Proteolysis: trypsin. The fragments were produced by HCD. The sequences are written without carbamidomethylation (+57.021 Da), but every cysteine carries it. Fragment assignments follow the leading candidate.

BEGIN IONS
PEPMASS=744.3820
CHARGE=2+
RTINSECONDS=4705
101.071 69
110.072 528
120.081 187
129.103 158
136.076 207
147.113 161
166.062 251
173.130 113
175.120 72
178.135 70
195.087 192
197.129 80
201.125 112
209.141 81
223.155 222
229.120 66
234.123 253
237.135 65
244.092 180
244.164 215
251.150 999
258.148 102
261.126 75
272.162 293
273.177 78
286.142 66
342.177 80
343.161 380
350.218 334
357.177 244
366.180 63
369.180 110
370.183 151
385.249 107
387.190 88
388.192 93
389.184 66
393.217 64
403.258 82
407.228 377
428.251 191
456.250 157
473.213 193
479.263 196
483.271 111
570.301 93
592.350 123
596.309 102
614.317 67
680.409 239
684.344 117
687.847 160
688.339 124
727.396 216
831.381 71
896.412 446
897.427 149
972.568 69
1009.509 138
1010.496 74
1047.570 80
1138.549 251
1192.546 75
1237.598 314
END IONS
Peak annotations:
  251.15 b2
  110.07 imm. H
  896.41 y7
  407.23 y3
  350.22 b3
  1237.60 y10
  1138.55 y9
  223.16 a2
  136.08 imm. Y
  479.26 b4
  147.11 y1
  687.85 y11 2+
  129.10 y1-H2O
  1009.51 y8
  592.35 b5
  684.34 y5
  201.13 internal VE-CO
  570.30 y4
  209.14 internal HV-CO
  261.13 internal YP
  229.12 internal VE
  237.14 internal HV
  366.18 internal HVE
What it could be:
1) LHVELPDNYPYK | confident, 99%
Calculated monoisotopic mass: 1486.7456 Da
Precursor mass error: +2.6 ppm
Intensity explained: 49%
Backbone bonds with an ion: 9 of 11
Neutral mass: 1486.749 Da